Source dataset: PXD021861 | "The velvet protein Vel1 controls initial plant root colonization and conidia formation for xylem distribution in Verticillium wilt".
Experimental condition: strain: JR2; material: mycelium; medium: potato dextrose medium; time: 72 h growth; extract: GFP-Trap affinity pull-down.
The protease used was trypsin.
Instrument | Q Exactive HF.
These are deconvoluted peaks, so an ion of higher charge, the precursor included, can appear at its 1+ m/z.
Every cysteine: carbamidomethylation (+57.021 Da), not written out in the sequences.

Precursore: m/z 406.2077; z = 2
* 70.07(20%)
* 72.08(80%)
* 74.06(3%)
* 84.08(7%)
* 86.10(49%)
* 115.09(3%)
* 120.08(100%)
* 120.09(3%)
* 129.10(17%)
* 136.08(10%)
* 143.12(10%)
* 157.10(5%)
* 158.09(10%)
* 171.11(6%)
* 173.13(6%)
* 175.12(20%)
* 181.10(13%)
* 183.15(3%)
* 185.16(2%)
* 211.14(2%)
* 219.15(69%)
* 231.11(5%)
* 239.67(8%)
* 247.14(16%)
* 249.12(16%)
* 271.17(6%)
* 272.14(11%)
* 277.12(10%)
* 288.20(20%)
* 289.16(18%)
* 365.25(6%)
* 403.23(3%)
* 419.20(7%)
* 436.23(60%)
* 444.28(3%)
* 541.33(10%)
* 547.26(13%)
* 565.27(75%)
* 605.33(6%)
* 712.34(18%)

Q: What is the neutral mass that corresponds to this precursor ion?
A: First m/z − 1.00728, then × 2: 810.401 Da.

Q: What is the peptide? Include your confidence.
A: VFEFGGR, 99%

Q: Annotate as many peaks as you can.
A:
175.12 → y1
289.16 → y3
436.23 → y4
565.27 → y5
712.34 → y6
247.14 → b2
158.09 → y1-NH3
272.14 → y3-NH3
419.20 → y4-NH3
547.26 → y5-H2O
219.15 → a2
249.12 → int FE-CO
277.12 → int FE
72.08 → immonium V
120.08 → immonium F

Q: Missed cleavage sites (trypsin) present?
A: There are none.

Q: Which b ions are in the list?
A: b2.

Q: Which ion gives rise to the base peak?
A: The peak at m/z 120.08 is the ion immonium F, which here means the immonium ion of phenylalanine.

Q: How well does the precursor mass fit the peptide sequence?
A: The calculated m/z is 406.2085, so the error is -2.0 ppm.